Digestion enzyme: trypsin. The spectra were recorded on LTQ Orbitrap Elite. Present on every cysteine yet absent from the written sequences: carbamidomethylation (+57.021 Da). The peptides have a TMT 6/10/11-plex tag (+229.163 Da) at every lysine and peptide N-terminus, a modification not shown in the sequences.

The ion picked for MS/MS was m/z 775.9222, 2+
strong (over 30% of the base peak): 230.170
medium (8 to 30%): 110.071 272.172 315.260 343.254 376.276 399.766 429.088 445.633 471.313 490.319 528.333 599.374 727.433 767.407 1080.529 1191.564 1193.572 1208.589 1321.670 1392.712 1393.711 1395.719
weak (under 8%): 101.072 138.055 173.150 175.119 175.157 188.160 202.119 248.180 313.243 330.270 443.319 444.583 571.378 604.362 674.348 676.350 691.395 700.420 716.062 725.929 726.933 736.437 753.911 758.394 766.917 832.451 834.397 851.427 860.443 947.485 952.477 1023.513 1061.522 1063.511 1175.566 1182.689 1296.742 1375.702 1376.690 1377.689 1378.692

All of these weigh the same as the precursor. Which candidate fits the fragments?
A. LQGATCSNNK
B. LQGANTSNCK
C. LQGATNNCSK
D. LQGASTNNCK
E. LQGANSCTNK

A
Tally of matched b and y ions: 18 for A, 10 for B, 12 for C, 10 for D and 12 for E.

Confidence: 99%
Interpreted peaks:
101.072 Imm-Q
230.170 whole tag
315.260 a1
343.254 b1
376.276 y1
443.319 a2
471.313 b2
490.319 y2
528.333 b3
571.378 a4
599.374 b4
604.362 y3
691.395 y4
700.420 b5
766.917 p-H2O++
767.407 p-NH3++
832.451 a6
834.397 y5-NH3
851.427 y5
860.443 b6
947.485 b7
952.477 y6
1023.513 y7
1061.522 b8
1063.511 y8-NH3
1080.529 y8
1175.566 b9
1191.564 y9-NH3
1208.589 y9